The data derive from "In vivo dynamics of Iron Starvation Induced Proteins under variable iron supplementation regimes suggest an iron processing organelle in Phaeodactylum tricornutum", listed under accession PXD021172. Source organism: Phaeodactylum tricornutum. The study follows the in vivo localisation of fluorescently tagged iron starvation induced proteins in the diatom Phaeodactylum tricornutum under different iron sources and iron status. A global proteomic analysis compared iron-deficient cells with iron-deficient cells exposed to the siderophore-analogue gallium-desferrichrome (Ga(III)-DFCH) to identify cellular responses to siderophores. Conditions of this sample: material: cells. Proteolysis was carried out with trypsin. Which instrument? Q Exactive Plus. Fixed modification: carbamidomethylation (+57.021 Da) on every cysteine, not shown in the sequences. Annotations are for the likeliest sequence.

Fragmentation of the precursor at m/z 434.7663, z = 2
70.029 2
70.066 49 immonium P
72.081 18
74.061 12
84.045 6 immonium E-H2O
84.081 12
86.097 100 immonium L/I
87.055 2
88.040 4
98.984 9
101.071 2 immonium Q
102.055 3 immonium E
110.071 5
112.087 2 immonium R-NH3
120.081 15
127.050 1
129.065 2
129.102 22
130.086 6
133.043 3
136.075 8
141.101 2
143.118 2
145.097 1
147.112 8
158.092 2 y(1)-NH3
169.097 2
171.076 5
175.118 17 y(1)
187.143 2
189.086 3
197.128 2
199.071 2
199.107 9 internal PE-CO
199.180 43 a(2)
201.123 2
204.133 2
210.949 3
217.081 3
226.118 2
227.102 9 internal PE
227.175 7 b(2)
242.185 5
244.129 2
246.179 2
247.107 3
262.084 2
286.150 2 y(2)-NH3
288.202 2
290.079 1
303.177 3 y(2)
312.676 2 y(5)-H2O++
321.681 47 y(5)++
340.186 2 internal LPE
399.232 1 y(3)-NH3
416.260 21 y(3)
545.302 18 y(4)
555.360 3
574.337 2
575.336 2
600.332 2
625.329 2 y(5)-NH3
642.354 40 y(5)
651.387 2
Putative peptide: LLPELQR
Match probability: 0.95
Monoisotopic mass: 867.5178 Da | Error: +0.3 ppm | Share of listed intensity explained: 67% | Bond coverage: 5 of 6 | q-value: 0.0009 | Observed mass: 867.518 Da